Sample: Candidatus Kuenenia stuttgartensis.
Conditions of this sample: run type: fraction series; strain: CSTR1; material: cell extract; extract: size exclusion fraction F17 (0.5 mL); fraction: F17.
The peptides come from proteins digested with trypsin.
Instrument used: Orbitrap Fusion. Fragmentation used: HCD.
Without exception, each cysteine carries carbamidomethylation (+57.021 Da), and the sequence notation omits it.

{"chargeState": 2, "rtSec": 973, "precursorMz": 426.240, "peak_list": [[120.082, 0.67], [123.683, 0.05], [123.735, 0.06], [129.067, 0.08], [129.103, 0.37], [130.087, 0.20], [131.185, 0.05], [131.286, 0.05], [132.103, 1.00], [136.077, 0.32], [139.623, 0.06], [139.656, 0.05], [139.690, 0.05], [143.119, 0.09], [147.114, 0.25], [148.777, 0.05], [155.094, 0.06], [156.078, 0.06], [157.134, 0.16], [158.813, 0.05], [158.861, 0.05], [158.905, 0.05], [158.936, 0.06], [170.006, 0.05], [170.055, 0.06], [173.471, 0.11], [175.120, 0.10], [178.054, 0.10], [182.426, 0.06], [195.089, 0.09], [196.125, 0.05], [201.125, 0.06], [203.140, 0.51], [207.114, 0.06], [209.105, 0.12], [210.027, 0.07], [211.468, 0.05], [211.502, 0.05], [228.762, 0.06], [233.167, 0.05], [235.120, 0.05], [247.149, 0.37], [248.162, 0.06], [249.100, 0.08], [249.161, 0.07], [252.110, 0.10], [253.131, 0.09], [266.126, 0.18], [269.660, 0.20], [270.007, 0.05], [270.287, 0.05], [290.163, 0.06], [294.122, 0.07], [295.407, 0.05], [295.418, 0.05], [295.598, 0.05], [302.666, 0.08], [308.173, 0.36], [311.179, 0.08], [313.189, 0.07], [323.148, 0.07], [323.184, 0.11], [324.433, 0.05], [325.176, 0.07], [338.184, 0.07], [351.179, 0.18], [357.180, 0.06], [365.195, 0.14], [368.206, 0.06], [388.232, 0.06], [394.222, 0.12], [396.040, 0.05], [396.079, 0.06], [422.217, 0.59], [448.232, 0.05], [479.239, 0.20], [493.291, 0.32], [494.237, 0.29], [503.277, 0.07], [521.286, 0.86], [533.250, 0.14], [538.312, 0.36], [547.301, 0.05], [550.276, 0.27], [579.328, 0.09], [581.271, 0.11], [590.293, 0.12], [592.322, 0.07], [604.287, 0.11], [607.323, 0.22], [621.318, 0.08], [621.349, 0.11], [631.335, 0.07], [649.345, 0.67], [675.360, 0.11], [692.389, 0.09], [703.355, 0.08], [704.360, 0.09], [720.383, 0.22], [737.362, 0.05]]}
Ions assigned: y(1) (132.103) | a(2) (143.119) | y(2) (203.140) | int(HGG) (252.110) | int(AHG) (266.126) | b(3)-H2O (290.163) | b(3) (308.173) | y(3)-H2O (313.189) | int(AHGG) (323.148) | b(7) 2+ (325.176) | int(HGGV) (351.179) | b(4) (365.195) | a(5) (394.222) | b(5) (422.217) | a(6) (493.291) | b(6)-H2O (503.277) | b(6) (521.286) | a(7) (621.349) | b(7)-H2O (631.335) | b(7) (649.345) | a(8) (692.389) | b(8)-NH3 (703.355) | b(8) (720.383)
Top candidate: VAHGGVQAL
Est. probability: 99%
Next best: none
Mods: none; Matched intensity: 42%; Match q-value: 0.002; From protein: Glutamate-1-semialdehyde 2,1-aminomutase (hemL, Q1Q3G1); Residues: 274-282; Observed mass: 850.465 Da; Termini: one end was not made by the enzyme; Stretches of unproven order: V1-H3